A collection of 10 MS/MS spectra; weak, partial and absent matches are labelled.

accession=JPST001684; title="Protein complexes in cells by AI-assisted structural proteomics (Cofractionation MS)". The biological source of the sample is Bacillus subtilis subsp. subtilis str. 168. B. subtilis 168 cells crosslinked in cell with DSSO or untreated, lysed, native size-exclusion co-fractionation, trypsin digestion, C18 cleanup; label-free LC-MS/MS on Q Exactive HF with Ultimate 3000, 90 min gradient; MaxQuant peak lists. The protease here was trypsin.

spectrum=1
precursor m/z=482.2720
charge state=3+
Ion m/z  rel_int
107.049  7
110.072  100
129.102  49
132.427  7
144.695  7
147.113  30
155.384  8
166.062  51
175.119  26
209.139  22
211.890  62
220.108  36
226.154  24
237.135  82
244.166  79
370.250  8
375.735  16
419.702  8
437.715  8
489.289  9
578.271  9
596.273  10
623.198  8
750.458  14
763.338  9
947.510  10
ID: VHSGNTVHAGKIPK
ID confidence: good, 90%
Share of listed intensity explained: 62%
Residues the ladder does not order: V1-H2, S3-T6, H8-I12
Matched peaks:
imm(H) 110.072
b2 237.135
y2 244.166
y1-H2O 129.102
y1 147.113
y2-H2O 226.154
a2 209.139
y7++ 375.735
y7 750.458
b6 596.273
b6-H2O 578.271

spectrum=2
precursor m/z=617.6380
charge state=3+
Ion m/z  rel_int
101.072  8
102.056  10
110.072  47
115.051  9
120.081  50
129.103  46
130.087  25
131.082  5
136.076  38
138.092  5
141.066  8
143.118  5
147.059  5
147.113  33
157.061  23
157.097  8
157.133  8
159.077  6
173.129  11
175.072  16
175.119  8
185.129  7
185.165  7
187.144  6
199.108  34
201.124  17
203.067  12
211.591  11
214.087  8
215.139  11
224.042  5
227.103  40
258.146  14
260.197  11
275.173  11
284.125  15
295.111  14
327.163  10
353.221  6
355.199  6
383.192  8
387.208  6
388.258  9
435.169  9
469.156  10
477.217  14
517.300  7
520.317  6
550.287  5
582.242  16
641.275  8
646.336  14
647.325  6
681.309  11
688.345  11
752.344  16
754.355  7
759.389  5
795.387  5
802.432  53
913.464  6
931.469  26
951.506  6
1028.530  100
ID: FM[+15.9949]C[+71.0371]LVAAPEGVEELQK
ID confidence: good, 90%
Matched peaks:
y9 1028.530
y7 802.432
imm(F) 120.081
y1-H2O 129.103
internal PE 227.103
internal PE-CO 199.108
y1 147.113
y8 931.469
y1-NH3 130.087
b4 582.242
b6 752.344
internal PEG 284.125
y5 646.336
y2-NH3 258.146
b2 295.111
b5 681.309
y2 275.173
b6-CH4SO 688.345
imm(E) 102.056
b3 469.156
y3 388.258
imm(Q) 101.072
internal GV 157.097
internal PEGV 383.192
internal PEGVEE 641.275
y4 517.300
y8-H2O 913.464
internal C[+71.0371]LV 387.208
y10++ 550.287
b7-CH4SO 759.389
y2++ 138.092

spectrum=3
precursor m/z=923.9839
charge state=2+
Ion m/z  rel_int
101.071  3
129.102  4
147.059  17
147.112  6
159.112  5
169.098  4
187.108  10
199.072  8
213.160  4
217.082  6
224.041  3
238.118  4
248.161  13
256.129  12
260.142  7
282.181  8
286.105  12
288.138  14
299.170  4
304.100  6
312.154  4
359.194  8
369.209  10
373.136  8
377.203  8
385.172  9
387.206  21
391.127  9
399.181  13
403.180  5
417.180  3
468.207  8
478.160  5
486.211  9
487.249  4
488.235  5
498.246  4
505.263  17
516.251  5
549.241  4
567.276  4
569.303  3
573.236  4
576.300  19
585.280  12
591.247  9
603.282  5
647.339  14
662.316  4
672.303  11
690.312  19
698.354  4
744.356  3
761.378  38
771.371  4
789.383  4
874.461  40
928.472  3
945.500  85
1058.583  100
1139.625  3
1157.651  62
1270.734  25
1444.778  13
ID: VSSEC[+71.0371]LVIALNAAQETK
ID confidence: good, 90%
Matched peaks:
y10 1058.583
y9 945.500
y11 1157.651
y8 874.461
y7 761.378
y12 1270.734
internal C[+71.0371]LV 387.206
b6 690.312
y5 576.300
y4 505.263
internal C[+71.0371]L 288.138
y6 647.339
y13 1444.778
y2 248.161
b3-H2O 256.129
b6-H2O 672.303
b2 187.108
b4-H2O 385.172
internal SEC[+71.0371] 391.127
y3-H2O 359.194
internal SE-H2O 199.072
y3 377.203
internal C[+71.0371]L-CO 260.142
internal SE 217.082
y1 147.112
internal EC[+71.0371]LV 516.251
a2 159.112
b4 403.180
y4-NH3 488.235
internal SSEC[+71.0371] 478.160
y4-H2O 487.249
b7 789.383
a6 662.316
y1-H2O 129.102
internal ALN 299.170
internal LV 213.160
b2-H2O 169.098
b7-H2O 771.371
y7-NH3 744.356
imm(Q) 101.071
y9-NH3 928.472
internal EC[+71.0371]L 417.180

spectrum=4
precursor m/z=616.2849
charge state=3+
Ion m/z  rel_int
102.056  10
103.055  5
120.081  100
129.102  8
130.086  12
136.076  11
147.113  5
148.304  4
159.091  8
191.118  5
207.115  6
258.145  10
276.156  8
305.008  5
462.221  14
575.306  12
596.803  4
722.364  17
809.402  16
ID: TTDEMLEAFSFLGEEK
ID confidence: good, 90%
Share of listed intensity explained: 82%
Residues the ladder does not order: T1-F9, G13-E14
Matched peaks:
imm(F) 120.081
y6 722.364
y7 809.402
y4 462.221
y1-NH3 130.086
y5 575.306
y2-H2O 258.145
imm(E) 102.056
y2 276.156
y1-H2O 129.102
y1 147.113

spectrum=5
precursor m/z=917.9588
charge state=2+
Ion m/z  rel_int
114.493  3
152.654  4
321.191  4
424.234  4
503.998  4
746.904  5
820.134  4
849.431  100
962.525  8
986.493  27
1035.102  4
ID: unknown

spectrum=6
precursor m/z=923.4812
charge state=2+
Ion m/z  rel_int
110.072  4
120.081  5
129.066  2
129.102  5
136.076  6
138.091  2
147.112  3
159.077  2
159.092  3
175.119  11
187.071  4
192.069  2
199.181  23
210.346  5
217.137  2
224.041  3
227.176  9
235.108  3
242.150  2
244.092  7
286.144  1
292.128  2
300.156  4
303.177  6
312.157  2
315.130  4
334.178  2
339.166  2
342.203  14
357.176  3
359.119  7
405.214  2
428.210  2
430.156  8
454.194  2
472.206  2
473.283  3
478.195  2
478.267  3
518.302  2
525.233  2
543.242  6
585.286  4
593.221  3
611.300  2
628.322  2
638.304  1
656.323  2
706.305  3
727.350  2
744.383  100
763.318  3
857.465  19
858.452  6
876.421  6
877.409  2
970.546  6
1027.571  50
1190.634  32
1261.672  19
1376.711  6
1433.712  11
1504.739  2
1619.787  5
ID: IIDAGDAYGLIPC[+71.0371]GLGAR
ID confidence: good, 90%
Matched peaks:
y7 744.383
y10 1027.571
y11 1190.634
a2 199.181
y12 1261.672
y8 857.465
b3 342.203
y1 175.119
y14 1433.712
b2 227.176
internal DAGD 359.119
internal DAG 244.092
y9 970.546
imm(Y) 136.076
y13 1376.711
b9 876.421
y3 303.177
y16 1619.787
internal IDA 300.156
b6 585.286
internal DA 187.071
internal AGDA 315.130
internal IDAG 357.176
y5 473.283
internal AY 235.108
y7-NH3 727.350
b7 656.323
y15 1504.739
internal AYGL 405.214
internal YGL 334.178
internal LGA 242.150
internal AYG 292.128
internal DA-CO 159.077
internal AG 129.066
b7-H2O 638.304

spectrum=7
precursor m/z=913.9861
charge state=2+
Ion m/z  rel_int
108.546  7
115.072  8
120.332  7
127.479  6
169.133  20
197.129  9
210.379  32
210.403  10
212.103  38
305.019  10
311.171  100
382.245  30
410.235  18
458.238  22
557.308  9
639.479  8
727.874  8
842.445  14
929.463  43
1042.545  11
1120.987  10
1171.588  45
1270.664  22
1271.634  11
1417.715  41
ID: VPNVFVEISPELAQER
ID confidence: firm, 99%
Share of listed intensity explained: 78%
Residues the ladder does not order: V1-P2, P10-R16
Matched peaks:
b3 311.171
y10 1171.588
y8 929.463
y12 1417.715
internal PN 212.103
a4 382.245
internal PNVF 458.238
y11 1270.664
a2 169.133
b4 410.235
y7 842.445
y9 1042.545
b2 197.129
b5 557.308

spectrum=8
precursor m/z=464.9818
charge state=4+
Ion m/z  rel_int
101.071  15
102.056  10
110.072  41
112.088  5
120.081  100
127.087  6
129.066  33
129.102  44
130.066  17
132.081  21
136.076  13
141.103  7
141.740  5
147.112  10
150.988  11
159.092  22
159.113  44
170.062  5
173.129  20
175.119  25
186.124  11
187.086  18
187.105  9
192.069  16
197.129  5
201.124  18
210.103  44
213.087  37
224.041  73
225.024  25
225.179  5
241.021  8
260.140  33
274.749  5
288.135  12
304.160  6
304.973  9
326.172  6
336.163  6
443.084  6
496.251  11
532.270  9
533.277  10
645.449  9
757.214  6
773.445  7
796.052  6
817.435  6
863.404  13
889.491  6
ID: TWLSQQLHTEHFSSR
ID confidence: good, 90%
Share of listed intensity explained: 32%
Residues the ladder does not order: T1-W2, L3-H8, T9-H11, F12-S14
Matched peaks:
imm(F) 120.081
imm(H) 110.072
a2 260.140
y1 175.119
imm(W) 159.092
imm(Q) 101.071
y7 863.404
b2 288.135
y4 496.251
imm(E) 102.056
imm(R-NH3) 112.088

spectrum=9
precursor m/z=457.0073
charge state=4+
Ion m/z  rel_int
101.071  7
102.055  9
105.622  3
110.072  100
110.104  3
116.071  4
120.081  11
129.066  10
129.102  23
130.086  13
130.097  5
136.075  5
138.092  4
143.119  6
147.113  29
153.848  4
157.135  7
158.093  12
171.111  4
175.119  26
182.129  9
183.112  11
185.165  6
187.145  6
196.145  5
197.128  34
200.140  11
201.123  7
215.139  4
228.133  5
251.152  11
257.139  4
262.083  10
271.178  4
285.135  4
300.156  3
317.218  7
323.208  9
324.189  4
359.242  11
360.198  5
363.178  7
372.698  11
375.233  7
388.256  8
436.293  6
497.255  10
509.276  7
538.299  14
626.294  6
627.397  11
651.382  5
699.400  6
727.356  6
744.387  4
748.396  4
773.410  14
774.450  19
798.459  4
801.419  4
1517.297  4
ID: QIVLHPGAHVGAGAEAGIK
ID confidence: tentative, 60%
Other possibilities: none of these (tentative, 40%)
Matched peaks:
imm(H) 110.072
y1 147.113
y1-H2O 129.102
y9 773.410
y1-NH3 130.086
b3-H2O 323.208
imm(E) 102.055
y4 388.256
y3 317.218
internal HPGA 363.178
a1 101.071
b4-H2O 436.293
internal VGA 228.133
b8-H2O 798.459
b3-NH3 324.189

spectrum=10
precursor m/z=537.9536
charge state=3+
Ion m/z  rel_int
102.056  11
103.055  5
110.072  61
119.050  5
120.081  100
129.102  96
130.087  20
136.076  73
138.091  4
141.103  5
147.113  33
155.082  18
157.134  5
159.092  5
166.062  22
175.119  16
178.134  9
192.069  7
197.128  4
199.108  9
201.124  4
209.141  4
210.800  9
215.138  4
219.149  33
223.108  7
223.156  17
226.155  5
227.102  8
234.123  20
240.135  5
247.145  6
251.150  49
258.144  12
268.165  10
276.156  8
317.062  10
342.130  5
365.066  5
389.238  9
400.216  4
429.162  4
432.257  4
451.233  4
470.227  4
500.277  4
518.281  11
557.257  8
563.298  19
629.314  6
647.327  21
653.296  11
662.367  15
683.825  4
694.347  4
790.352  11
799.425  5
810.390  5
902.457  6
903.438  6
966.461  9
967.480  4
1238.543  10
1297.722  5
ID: KQAELGWHVMVTGR
ID confidence: good, 90%
Share of listed intensity explained: 28%
Residues the ladder does not order: K1-W7, V11-G13
Matched peaks:
b2-H2O++ 120.081
imm(H) 110.072
y5 563.298
y1 175.119
y6 662.367
internal VTG 258.144
imm(E) 102.056
imm(W) 159.092
b2-NH3 240.135
y7 799.425
y7++ 400.216
y4 432.257